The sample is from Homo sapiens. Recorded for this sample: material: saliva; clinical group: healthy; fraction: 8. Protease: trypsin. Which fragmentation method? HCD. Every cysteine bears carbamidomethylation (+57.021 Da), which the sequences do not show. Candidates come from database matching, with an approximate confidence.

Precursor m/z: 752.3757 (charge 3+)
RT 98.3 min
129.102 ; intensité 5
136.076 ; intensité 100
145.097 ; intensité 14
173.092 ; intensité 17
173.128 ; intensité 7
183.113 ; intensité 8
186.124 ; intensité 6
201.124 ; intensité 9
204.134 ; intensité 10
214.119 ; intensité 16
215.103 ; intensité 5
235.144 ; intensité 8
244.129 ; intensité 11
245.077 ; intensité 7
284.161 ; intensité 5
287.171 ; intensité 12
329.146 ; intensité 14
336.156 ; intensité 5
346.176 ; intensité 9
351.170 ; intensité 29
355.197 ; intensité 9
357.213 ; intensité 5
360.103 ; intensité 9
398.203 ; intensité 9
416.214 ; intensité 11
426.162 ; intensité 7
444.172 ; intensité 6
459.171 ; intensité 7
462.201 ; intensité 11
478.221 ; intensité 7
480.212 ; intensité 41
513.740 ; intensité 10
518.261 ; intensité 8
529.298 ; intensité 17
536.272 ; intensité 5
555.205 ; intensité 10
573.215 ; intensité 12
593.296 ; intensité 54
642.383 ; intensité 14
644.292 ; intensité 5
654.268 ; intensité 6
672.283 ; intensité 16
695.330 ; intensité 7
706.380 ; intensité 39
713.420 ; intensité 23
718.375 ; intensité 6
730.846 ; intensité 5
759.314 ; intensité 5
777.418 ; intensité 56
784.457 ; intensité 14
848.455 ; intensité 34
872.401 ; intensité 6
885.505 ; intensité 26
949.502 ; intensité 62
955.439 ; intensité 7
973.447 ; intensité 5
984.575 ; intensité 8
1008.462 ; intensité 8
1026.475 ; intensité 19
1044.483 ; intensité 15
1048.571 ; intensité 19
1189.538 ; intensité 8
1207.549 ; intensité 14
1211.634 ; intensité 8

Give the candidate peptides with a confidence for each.
GGVDDEVSLTAYVTAALLEM(ox)GK
Reliability: confident, 99%

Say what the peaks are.
  129.102 y1-H2O
  136.076 imm Y
  145.097 internal TA-CO
  173.092 internal TA
  173.128 internal SL-CO
  183.113 internal SL-H2O
  186.124 a3
  201.124 internal SL
  204.134 y2
  214.119 b3
  215.103 internal VD
  244.129 internal TAA
  245.077 internal DE
  287.171 y3-CH4SO
  329.146 b4
  336.156 internal TAY
  351.170 y3
  357.213 internal TAAL
  360.103 internal DDE
  416.214 y8-NH3 2+
  426.162 b5-H2O
  444.172 b5
  459.171 internal VDDE
  462.201 y4-H2O
  480.212 y4
  529.298 y5-CH4SO
  555.205 b6-H2O
  573.215 b6
  593.296 y5
  642.383 y6-CH4SO
  644.292 a7
  654.268 b7-H2O
  672.283 b7
  706.380 y6
  713.420 y7-CH4SO
  759.314 b8
  777.418 y7
  784.457 y8-CH4SO
  848.455 y8
  872.401 b9
  885.505 y9-CH4SO
  949.502 y9
  955.439 b10-H2O
  973.447 b10
  984.575 y10-CH4SO
  1026.475 b11-H2O
  1044.483 b11
  1048.571 y10
  1189.538 b12-H2O
  1207.549 b12
  1211.634 y11

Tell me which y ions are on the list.
y2, y3, y4, y5, y6, y7, y8, y9, y10 and y11.

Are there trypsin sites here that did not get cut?
No site was missed.